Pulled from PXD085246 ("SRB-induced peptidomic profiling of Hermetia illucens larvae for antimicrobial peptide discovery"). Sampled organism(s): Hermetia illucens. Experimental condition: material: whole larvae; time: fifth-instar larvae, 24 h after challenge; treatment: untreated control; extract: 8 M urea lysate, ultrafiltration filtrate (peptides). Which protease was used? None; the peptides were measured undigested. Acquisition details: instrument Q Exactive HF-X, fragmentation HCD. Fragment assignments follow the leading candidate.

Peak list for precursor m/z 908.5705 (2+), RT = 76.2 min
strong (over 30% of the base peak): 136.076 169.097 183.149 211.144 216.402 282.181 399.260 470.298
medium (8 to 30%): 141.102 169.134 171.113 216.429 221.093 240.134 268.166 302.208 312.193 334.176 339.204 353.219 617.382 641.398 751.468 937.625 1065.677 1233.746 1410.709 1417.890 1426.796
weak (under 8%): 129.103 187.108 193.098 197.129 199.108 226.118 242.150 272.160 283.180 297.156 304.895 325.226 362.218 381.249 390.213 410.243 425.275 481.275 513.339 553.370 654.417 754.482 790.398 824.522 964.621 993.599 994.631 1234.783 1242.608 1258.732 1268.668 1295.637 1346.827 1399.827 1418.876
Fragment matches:
m/z 302.21: y3
m/z 399.26: y4
m/z 470.30: y5
m/z 751.47: y8
m/z 199.11: b2
m/z 312.19: b3
m/z 425.28: b4
m/z 553.37: b5
m/z 654.42: b6
m/z 824.52: b8
m/z 994.63: b10
m/z 1065.68: b11
m/z 1233.75: b13
m/z 617.38: b13^2
m/z 1346.83: b14
m/z 1417.89: b15
m/z 381.25: y4-H2O
m/z 171.11: a2
m/z 226.12: internal-GAP
m/z 240.13: internal-APA
m/z 242.15: internal-IGA
m/z 268.17: internal-PLG
m/z 272.16: internal-TGI
m/z 282.18: internal-PAI
m/z 297.16: internal-GAPA
m/z 339.20: internal-IGAP
m/z 353.22: internal-APAI
Proposed peptide: TPIIKTGIIGAPAIAPLGL
Est. probability: 99%
Competing matches: -
Formula: C86H150N20O22
Error: +1.7 ppm
Cleavages seen: 12 of 18
Protein match: Uncharacterized protein (HERILL_LOCUS3992, A0A7R8YPL2)
Position in protein: 67-85
Species: Hermetia illucens